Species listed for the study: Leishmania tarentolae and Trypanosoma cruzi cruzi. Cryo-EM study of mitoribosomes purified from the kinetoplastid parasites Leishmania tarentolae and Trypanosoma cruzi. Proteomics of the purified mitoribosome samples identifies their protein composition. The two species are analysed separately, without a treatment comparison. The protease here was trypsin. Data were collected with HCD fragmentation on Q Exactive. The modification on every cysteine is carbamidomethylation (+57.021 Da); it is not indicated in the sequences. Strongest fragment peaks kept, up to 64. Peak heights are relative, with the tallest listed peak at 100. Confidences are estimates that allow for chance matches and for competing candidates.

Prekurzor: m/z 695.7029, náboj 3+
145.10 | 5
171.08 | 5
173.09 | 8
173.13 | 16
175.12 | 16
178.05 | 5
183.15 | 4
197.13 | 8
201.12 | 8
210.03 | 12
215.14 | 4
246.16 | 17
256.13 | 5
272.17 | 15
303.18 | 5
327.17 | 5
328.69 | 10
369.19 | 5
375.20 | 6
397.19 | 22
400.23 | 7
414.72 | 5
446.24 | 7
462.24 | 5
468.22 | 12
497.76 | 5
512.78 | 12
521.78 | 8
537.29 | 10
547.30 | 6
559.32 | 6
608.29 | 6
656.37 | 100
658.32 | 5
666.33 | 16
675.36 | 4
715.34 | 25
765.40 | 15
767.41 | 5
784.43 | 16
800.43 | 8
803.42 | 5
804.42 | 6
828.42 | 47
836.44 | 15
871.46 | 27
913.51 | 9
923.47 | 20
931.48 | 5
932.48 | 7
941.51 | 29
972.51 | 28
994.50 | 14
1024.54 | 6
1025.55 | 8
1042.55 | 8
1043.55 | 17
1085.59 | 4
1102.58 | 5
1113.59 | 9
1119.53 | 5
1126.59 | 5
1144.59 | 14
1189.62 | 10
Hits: {"AREEATGLLTATSQPLAEAR": "99%"}
PTMs: none; Elemental formula: C87H149N27O32; Calculated monoisotopic mass: 2084.0862 Da; Explained intensity: 65%; Bonds covered: 14 of 19; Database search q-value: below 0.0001; From protein: Uncharacterized protein (LtaPh_3309100, A0A640KQB8); Location: 530-549; Residues the ladder does not order: A1-T6
Peak identities:
175.12  y1
246.16  y2
375.20  y3
446.24  y4
559.32  y5
656.37  y6
328.69  y6++
784.43  y7
871.46  y8
972.51  y9
1043.55  y10
1144.59  y11
658.32  b6
715.34  b7
828.42  b8
414.72  b8++
941.51  b9
1042.55  b10
521.78  b10++
1113.59  b11
767.41  y7-NH3
1025.55  y10-H2O
1126.59  y11-H2O
468.22  b4-H2O
1024.54  b10-H2O
512.78  b10-H2O++
800.43  a8
913.51  a9
1085.59  a11
145.10  int(AT-CO)
173.09  int(AT)
197.13  int(LT-H2O)
215.14  int(LT)